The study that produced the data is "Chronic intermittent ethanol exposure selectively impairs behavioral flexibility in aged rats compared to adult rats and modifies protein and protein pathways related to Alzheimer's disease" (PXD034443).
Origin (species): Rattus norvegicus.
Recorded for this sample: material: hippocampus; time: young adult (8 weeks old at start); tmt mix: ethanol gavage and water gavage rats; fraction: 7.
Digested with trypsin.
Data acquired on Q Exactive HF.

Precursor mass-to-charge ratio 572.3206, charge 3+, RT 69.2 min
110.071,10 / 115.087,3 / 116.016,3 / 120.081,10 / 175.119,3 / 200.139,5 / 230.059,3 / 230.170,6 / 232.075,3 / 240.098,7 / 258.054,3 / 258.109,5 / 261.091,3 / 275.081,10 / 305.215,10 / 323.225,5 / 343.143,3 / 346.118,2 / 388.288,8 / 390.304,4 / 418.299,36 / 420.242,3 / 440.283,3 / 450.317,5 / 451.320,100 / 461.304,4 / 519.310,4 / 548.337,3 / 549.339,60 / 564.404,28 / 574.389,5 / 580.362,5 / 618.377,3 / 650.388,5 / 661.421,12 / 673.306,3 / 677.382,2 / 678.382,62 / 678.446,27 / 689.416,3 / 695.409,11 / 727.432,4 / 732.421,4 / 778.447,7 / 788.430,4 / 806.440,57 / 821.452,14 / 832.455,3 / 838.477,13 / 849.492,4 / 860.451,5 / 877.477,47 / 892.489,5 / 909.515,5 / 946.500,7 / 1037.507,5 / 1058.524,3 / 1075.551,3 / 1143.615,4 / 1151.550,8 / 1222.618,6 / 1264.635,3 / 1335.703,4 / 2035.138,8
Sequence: [+304.2071]-LMEQAC[+57.0215]NIK[+304.2071]
Posterior probability: 99%
Modified residues: a TMTpro tag on the N-terminus, carbamidomethylation on C6 and a TMTpro tag on K9
Chemical formula: C61[13C]14H129N15[15N]4O21S2
Calculated monoisotopic mass: 1713.9403 Da
Precursor mass error: -0.2 ppm
Cleavages seen: 8 of 8
From protein: RAB GTPase activating protein 1-like (Rabgap1l, A0A8I6AXS5)
Protein positions: 772-780
Taxon: Rattus norvegicus
Fragment matches: int. AC[+57.0215] = 232.075, int. EQ-H2O = 240.098, int. EQ = 258.109, int. ME = 261.091, int. C[+57.0215]N = 275.081, intact tag = 305.215, int. AC[+57.0215]N = 346.118, a1 = 390.304, b1 = 418.299, y1 = 451.320, b2 = 549.339, y2 = 564.404, a3 = 650.388, y3-NH3 = 661.421, b3 = 678.382, y3 = 678.446, a4 = 778.447, b4-H2O = 788.430, b4 = 806.440, y4-NH3 = 821.452, y4 = 838.477, b5-NH3 = 860.451, b5 = 877.477, y5-NH3 = 892.489, y5 = 909.515, b6 = 1037.507, b7 = 1151.550, b8 = 1264.635